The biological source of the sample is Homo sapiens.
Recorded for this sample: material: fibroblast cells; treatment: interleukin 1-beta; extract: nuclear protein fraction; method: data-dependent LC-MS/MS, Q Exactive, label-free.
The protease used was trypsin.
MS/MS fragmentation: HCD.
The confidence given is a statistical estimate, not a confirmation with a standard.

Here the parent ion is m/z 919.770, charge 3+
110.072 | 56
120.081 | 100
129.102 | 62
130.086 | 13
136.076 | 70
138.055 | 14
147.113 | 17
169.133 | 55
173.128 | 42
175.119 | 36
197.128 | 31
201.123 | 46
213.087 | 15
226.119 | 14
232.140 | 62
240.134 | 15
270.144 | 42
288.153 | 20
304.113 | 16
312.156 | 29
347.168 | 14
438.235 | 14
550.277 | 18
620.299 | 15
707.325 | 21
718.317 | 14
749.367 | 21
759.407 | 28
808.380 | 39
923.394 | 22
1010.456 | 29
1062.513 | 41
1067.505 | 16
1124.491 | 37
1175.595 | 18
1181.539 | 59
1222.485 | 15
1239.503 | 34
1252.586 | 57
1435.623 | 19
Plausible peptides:
1. KAELM(+15.99)GISTDIFPVDNSDTSSSVDGR (very high)
Formula: C114H185N31O46S
Matched intensity: 55%
From protein: PHD finger protein 14 (PHF14, O94880)
Location: 582-607
Precursor neutral mass: 2756.288 Da
Peak assignments:
* 120.081 = F immonium
* 232.140 = y2+
* 169.133 = PV-CO internal
* 201.123 = IS internal
* 173.128 = IS-CO internal
* 1062.513 = b10+
* 808.380 = y8+
* 1124.491 = y11+
* 175.119 = y1+
* 1239.503 = y12+
* 197.128 = PV internal
* 312.156 = b3-NH3+
* 759.407 = b7+
* 707.325 = y7+
* 1435.623 = y14+
* 1175.595 = b11+
* 304.113 = STD internal
* 620.299 = y6+
* 1222.485 = y12-NH3+
* 718.317 = y14++
* 347.168 = y3+